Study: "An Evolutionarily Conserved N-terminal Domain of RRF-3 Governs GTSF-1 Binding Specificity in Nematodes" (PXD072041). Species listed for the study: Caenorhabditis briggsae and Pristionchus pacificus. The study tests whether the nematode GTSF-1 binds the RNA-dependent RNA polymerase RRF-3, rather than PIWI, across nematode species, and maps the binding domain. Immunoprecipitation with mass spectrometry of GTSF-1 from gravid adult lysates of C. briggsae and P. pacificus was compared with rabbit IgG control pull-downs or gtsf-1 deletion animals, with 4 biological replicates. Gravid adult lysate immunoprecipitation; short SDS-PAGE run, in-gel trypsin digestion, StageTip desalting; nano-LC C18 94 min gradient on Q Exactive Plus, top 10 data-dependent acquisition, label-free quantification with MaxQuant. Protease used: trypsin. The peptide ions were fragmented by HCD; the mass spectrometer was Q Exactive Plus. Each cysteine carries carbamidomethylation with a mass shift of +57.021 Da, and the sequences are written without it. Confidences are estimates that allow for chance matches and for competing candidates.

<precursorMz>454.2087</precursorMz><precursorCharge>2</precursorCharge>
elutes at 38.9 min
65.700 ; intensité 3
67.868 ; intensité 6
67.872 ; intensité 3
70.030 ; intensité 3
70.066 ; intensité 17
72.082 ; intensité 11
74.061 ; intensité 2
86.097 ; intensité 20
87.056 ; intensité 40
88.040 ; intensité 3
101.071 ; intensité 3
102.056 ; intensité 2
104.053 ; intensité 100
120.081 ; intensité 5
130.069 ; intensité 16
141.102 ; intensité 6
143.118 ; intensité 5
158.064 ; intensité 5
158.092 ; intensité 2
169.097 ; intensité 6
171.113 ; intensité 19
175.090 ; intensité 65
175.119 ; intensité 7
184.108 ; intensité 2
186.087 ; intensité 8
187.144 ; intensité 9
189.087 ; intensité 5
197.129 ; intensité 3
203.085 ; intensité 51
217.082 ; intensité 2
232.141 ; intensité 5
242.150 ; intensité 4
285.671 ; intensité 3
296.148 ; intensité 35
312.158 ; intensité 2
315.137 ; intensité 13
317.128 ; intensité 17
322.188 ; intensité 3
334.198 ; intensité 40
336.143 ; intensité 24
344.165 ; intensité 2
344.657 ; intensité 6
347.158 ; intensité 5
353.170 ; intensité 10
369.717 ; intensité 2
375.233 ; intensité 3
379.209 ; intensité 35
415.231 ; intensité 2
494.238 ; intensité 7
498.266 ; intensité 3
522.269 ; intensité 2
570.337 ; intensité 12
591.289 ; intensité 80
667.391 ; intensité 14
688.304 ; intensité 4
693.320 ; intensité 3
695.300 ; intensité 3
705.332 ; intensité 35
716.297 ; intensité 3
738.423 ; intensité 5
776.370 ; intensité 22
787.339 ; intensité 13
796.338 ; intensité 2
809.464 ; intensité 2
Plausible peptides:
1) MANPDFGR | very high, 99%
Molecular formula: C38H58N12O12S; Calculated mass: 906.4018 Da; Mass error: +1.2 ppm; Matched intensity: 65%; Cleavages seen: 7 of 7; Species: Pristionchus pacificus; Order taken from the database: none
Peak annotations: 175.119: y(1); 232.141: y(2); 379.209: y(3); 494.238: y(4); 591.289: y(5); 296.148: y(5)(2+); 705.332: y(6); 353.170: y(6)(2+); 776.370: y(7); 203.085: b(2); 317.128: b(3); 158.092: y(1)-NH3; 688.304: y(6)-NH3; 344.165: y(6)-H2O(2+); 344.657: y(6)-NH3(2+); 175.090: a(2); 186.087: int(AN); 70.066: immonium P; 87.056: immonium N; 88.040: immonium D; 104.053: immonium M; 120.081: immonium F
Likely also present: VAAPPANLR, charge 2, m/z 454.77; its peaks: 171.113: b(2); 242.150: b(3); 570.337: y(5); 667.391: y(6); 738.423: y(7); 809.464: y(8)